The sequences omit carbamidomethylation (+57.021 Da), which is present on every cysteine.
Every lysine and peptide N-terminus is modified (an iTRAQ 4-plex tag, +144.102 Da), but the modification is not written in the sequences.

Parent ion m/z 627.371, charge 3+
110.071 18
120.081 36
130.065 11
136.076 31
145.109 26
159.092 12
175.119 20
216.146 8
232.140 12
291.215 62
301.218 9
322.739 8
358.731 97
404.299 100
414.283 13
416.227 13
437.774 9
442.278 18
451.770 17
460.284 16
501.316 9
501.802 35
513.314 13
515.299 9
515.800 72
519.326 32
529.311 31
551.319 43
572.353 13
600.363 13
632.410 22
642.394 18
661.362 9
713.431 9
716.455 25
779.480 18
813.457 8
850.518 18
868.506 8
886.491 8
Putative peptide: ALKDWQAFLDLK
Estimated confidence: confident, 99%
Formula: C81[13C]9H142N19[15N]3O21 | Monoisotopic mass: 1879.0933 Da | Explained intensity: 64% | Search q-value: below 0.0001 | Precursor neutral mass: 1879.091 Da
Assignments:
| m/z | ion |
|---|---|
| 404.299 | y2 |
| 358.731 | b4²⁺ |
| 515.800 | b6²⁺ |
| 291.215 | y1 |
| 551.319 | b7²⁺ |
| 120.081 | imm F |
| 519.326 | y3 |
| 145.109 | cleaved tag |
| 716.455 | b4 |
| 632.410 | y4 |
| 779.480 | y5 |
| 850.518 | y6 |
| 451.770 | b5²⁺ |
| 159.092 | imm W |
| 501.316 | y3-H2O |
| 301.218 | b3²⁺ |
| 216.146 | b1 |

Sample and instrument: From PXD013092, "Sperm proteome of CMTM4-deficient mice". The specimen is from Mus musculus. Sample conditions: material: sperm; itraq mix: Cmtm4 knockout and wild type. The proteins had been digested by trypsin. The peptides were measured on Q Exactive.